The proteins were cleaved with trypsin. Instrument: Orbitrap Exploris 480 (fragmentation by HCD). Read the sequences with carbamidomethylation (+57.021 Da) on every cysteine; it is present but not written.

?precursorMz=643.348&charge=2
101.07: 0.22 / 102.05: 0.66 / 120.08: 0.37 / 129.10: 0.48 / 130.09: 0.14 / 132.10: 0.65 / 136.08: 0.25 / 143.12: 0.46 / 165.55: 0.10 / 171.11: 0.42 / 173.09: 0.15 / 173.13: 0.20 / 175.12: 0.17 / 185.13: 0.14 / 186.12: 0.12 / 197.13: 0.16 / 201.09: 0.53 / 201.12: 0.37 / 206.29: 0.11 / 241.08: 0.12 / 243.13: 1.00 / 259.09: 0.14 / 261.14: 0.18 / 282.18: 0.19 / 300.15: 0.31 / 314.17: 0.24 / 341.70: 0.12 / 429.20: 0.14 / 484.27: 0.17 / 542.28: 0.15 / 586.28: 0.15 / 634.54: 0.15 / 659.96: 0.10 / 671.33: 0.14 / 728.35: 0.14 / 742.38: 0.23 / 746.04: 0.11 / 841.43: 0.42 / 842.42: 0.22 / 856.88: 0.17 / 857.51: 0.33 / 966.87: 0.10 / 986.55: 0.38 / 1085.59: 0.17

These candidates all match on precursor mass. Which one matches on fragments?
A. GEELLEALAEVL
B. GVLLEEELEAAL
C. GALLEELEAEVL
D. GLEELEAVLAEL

Answer: D

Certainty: almost certain
Ion assignments: y2-H2O 243.13, immonium E 102.05, y1 132.10, EA internal 201.09, a2 143.12, b2 171.11, b8 841.43, y9 986.55, y8 857.51, b3 300.15, y3-H2O 314.17, b7 742.38, y2 261.14, b5 542.28, EA-CO internal 173.09, LA internal 185.13, b4 429.20, b6 671.33